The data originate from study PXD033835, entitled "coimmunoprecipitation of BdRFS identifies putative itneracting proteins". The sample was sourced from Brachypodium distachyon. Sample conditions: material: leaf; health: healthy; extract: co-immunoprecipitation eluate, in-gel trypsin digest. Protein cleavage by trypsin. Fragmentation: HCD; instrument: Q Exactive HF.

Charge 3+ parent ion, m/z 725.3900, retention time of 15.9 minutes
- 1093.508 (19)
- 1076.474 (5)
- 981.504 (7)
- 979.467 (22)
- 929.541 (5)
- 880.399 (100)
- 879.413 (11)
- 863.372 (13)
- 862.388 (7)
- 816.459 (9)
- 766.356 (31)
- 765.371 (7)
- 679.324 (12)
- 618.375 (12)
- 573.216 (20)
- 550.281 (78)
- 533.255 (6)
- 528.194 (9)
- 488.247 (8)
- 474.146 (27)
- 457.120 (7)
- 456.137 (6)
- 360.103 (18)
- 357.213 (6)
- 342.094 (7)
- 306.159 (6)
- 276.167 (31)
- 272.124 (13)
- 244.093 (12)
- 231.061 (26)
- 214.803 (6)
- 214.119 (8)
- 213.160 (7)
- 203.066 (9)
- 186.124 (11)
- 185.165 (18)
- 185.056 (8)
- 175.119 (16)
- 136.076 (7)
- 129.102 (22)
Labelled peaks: 129.102 (y1-H2O) | 136.076 (immonium Y) | 185.165 (a2) | 213.160 (b2) | 357.213 (b4) | 981.504 (y18++)
Proposed sequence: VISGPADKPMIVVQYKGEDK
Posterior probability: 60%
Also possible: another sequence or form, 40%
Measured neutral mass: 2173.148 Da
Likely interfering peptide: DDENVNSQPFMR, 2+, precursor 726.32. Ions: 175.119 (y1) | 231.061 (b2) | 306.159 (y2) | 360.103 (b3) | 474.146 (b4) | 550.281 (y4) | 573.216 (b5) | 765.371 (y6) | 879.413 (y7)